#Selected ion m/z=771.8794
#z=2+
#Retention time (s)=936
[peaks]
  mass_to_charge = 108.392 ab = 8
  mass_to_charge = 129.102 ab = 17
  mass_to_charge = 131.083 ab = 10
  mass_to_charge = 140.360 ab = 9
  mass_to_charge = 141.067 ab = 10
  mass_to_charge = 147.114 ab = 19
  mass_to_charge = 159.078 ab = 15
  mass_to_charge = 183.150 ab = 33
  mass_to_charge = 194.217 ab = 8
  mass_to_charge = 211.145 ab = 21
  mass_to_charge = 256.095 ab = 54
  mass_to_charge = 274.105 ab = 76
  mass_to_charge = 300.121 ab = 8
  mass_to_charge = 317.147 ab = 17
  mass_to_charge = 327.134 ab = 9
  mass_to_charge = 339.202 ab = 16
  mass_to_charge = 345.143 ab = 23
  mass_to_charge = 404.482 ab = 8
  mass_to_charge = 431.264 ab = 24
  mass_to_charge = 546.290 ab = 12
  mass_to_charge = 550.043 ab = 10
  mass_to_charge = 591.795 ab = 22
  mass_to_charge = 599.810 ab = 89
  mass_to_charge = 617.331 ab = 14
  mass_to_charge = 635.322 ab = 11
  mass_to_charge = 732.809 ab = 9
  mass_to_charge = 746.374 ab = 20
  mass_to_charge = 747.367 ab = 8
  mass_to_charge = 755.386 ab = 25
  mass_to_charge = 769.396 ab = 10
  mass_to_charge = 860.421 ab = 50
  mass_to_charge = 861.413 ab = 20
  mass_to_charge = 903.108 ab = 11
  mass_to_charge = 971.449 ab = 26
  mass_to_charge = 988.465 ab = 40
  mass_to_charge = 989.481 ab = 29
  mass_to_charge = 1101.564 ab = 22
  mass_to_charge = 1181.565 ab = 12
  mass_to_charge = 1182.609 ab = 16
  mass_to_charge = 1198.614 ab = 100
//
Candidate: GTDAPIQNEADNGLK
Probability: 0.99
Alternative assignments: nothing close
PTMs: none
Precursor mass error: +7.8 ppm
Matched intensity: 72%
Cleavages seen: 10 of 14
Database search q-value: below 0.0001
Source protein: Peptidyl-prolyl cis-trans isomerase (C3Y92_08645, A0A4P6I0N0)
Neutral mass: 1541.744 Da
Order not fixed by the main ion series: G1-T2, I6-Q7, N12-L14
Explained peaks:
- y_11, 1198.614
- y_11++, 599.810
- b_3, 274.105
- b_3-H2O, 256.095
- y_8, 860.421
- PI-CO internal, 183.150
- y_9-NH3, 971.449
- y_4, 431.264
- b_4, 345.143
- y_10, 1101.564
- PI internal, 211.145
- y_7, 746.374
- y_1, 147.114
- y_1-H2O, 129.102
- a_4, 317.147
- PIQ internal, 339.202
- b_2, 159.078
- y_6, 617.331
- y_5, 546.290
- b_2-H2O, 141.067
- a_2, 131.083
- b_4-H2O, 327.134

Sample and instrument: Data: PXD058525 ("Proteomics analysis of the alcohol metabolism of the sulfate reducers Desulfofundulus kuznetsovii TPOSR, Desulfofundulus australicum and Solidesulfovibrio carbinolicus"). Sample details: material: cells; genotype: wild type; treatment: electron donor: ethanol; dose: 20 mM; medium: sulfate basal medium with cobalt and vitamin B12; time: mid-exponential phase. Proteins were digested with trypsin. Mass spectrometer: Orbitrap Exploris 480. Fragmentation method: HCD.